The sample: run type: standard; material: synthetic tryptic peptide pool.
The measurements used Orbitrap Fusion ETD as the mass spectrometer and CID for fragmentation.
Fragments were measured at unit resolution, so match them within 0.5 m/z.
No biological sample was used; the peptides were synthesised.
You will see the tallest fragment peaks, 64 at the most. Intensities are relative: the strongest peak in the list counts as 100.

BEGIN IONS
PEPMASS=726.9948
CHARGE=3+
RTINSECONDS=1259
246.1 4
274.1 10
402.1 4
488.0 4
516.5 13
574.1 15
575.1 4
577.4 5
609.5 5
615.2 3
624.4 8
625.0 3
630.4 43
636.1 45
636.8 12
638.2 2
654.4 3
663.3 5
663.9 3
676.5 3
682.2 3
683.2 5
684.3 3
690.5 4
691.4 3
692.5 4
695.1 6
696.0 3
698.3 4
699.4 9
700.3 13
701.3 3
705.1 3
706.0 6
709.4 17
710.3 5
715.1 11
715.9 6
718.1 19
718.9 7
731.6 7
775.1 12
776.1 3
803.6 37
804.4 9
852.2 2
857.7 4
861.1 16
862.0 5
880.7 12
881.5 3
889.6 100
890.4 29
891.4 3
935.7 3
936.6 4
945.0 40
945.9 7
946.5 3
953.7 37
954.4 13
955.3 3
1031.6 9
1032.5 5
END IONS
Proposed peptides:
#1 SWQGDGSPM(ox)AN(deam)GAGAVVHHQR	more likely than not, 75%
Precursor neutral mass: 2177.963 Da
Fragment matches:
246.1  a2+
274.1  b2+
402.1  b3+
516.5  y10++
574.1  b5+
575.1  b5+ M+1
577.4  y4+
636.1  y19+++
700.3  b7-H2O+
701.3  b7-H2O+ M+1
718.1  b7+
718.9  b7+ M+1
775.1  y6+ or y15++
803.6  y16++
861.1  y17++ or b18-H2O++
889.6  y18++
953.7  y19++
1031.6  y10+
1032.5  y10+ M+1